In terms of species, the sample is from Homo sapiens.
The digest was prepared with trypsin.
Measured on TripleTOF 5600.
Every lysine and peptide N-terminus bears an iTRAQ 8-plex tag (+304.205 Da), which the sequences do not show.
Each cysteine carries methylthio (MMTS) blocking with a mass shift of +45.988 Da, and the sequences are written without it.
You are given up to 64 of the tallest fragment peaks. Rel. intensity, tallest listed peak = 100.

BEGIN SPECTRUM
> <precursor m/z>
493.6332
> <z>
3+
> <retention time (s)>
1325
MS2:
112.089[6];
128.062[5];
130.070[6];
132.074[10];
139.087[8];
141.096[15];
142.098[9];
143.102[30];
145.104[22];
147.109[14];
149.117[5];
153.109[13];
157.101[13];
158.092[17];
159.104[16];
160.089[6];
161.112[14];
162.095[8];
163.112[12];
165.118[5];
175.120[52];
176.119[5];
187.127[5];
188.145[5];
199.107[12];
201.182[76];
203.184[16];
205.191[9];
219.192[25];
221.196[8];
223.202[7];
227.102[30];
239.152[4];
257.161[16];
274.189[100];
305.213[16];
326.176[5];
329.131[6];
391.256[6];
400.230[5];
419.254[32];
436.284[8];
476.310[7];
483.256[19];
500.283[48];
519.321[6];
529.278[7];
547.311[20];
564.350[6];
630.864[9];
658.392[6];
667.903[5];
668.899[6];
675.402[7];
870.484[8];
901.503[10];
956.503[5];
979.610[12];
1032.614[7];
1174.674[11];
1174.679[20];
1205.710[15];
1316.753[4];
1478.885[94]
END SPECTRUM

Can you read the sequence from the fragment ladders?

Since the precursor at m/z 493.6332 has charge 3+, its neutral mass is 1477.878 Da.

y series, read from the C-terminus, beginning at water plus a proton (19.018):
y1 175.120: +156.102 = R
y2 274.189: +99.069 = V
y4 500.283: +226.094 = possibly E + P
Remainder from the last y ion to MH+: 978.60 = an unassigned stretch

b ladder as read from the N-terminus, with a proton (1.007) as the base:
b1 419.254: +418.247 = N with the terminal +304.21
b2 547.311: +128.057 = Q
b3 979.610: +432.299 = K(+304.21)
b5 1205.710: +226.100 = possibly E + P
Subtract the last b ion from the whole peptide (MH+, less water): 255.16 = possibly R + V

These steps get as far as NQK[226.100]VR, leaving the gaps open.

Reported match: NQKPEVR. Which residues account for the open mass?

226.100 = PE (calculated 226.095)
Whole peptide: calculated 1477.883 Da, measured 1477.878.

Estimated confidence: 0.98
Marked peaks:
y1: 175.120
y2: 274.189
y4: 500.283
b1: 419.254
b2: 547.311
b3: 979.610
b5: 1205.710
y1-NH3: 158.092
y2-NH3: 257.161
y4-NH3: 483.256
a1: 391.256
a2: 519.321
precursor: 1478.885
whole tag: 305.213